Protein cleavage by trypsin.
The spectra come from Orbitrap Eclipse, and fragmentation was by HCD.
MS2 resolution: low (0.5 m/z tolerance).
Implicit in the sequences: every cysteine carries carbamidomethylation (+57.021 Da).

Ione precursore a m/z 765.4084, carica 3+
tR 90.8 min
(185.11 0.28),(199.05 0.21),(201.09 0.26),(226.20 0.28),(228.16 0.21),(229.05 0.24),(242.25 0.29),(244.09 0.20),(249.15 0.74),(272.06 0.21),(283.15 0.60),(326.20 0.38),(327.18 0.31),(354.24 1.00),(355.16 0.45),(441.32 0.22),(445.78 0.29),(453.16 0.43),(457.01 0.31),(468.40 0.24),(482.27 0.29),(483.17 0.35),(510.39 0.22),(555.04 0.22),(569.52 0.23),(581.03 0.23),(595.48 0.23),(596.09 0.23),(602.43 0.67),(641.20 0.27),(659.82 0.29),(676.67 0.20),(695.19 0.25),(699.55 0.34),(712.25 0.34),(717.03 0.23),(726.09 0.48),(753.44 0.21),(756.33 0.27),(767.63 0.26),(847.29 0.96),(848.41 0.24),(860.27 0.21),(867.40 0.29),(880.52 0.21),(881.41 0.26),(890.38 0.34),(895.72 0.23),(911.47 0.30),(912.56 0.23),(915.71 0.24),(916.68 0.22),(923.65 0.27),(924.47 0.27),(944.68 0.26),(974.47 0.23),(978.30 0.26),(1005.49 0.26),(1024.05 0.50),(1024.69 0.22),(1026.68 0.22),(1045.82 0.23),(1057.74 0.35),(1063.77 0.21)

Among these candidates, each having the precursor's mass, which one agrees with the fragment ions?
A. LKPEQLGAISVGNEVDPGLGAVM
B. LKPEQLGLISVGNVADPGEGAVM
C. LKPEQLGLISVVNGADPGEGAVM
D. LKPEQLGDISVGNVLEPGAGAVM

(D)

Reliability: very high
What each peak is: {"249.15": "y2", "602.43": "y7", "1057.74": "y11", "242.25": "b2", "468.40": "b4", "881.41": "b8", "441.32": "b8++", "676.67": "b13++", "726.09": "b14++", "847.29": "b16++", "895.72": "b17++", "924.47": "b18++", "1024.05": "b21++", "717.03": "b14-H2O++"}